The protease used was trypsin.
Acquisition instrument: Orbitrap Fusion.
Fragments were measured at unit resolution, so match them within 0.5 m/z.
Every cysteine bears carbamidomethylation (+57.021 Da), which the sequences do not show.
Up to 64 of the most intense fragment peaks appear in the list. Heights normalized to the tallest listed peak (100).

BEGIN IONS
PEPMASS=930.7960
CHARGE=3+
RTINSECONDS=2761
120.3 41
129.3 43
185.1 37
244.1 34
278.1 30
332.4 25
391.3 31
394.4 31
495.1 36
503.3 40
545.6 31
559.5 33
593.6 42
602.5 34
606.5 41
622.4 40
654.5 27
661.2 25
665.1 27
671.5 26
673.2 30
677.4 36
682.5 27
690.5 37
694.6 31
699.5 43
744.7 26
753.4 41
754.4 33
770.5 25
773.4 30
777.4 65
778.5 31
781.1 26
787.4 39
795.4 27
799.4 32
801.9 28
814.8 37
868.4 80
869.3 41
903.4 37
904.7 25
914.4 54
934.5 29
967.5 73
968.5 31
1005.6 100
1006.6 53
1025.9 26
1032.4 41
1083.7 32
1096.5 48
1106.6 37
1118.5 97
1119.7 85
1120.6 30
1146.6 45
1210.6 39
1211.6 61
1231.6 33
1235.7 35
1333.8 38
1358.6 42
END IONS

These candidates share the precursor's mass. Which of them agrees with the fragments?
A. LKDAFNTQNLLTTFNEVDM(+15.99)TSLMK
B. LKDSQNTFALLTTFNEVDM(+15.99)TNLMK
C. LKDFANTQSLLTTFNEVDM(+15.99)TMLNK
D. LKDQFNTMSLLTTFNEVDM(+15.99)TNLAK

The answer is LKDSQNTFALLTTFNEVDM(+15.99)TNLMK, option B. Count the b and y ions that match: 4 for A, 16 for B, 11 for C and 1 for D.

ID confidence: probable, 95%
Peak annotations: 120.3 immonium F, 278.1 y2, 391.3 y3, 394.4 b7 2+, 503.3 b9 2+, 753.4 y6, 770.5 b7-NH3, 787.4 b7, 868.4 y7, 869.3 y7 M+1, 934.5 b8, 967.5 y8, 968.5 y8 M+1, 1005.6 b9, 1006.6 b9 M+1, 1096.5 y9, 1118.5 b10, 1119.7 b10 M+1, 1210.6 y10, 1231.6 b11